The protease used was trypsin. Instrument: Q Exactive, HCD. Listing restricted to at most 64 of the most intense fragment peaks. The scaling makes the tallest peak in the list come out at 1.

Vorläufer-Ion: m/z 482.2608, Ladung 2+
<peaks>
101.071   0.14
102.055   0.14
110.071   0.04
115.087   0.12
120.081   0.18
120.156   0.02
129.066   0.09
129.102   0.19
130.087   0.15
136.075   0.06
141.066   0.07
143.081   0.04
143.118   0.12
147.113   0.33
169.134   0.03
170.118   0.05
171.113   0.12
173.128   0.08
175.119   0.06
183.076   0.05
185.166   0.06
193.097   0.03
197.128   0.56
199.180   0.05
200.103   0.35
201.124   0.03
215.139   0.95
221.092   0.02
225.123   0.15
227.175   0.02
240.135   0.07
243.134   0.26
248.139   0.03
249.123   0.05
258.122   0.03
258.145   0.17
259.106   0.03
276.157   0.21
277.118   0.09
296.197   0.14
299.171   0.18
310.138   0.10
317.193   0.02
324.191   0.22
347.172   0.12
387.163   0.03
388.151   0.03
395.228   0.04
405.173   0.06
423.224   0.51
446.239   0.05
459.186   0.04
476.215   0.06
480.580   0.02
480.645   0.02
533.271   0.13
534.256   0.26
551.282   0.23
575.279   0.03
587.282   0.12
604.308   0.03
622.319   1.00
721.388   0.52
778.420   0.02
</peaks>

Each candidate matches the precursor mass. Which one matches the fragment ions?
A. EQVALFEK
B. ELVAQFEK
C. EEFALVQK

B (ELVAQFEK).

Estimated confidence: very strong
Peak identities:
147.113 → y1
276.157 → y2
423.224 → y3
551.282 → y4
622.319 → y5
721.388 → y6
243.134 → b2
129.102 → y1-H2O
130.087 → y1-NH3
258.145 → y2-H2O
533.271 → y4-H2O
534.256 → y4-NH3
604.308 → y5-H2O
225.123 → b2-H2O
324.191 → b3-H2O
395.228 → b4-H2O
102.055 → a1
215.139 → a2
143.118 → int VA-CO
171.113 → int VA
200.103 → int AQ
249.123 → int FE-CO
259.106 → int FE-H2O
277.118 → int FE
299.171 → int VAQ
347.172 → int AQF
446.239 → int VAQF
476.215 → int AQFE
101.071 → imm Q
120.081 → imm F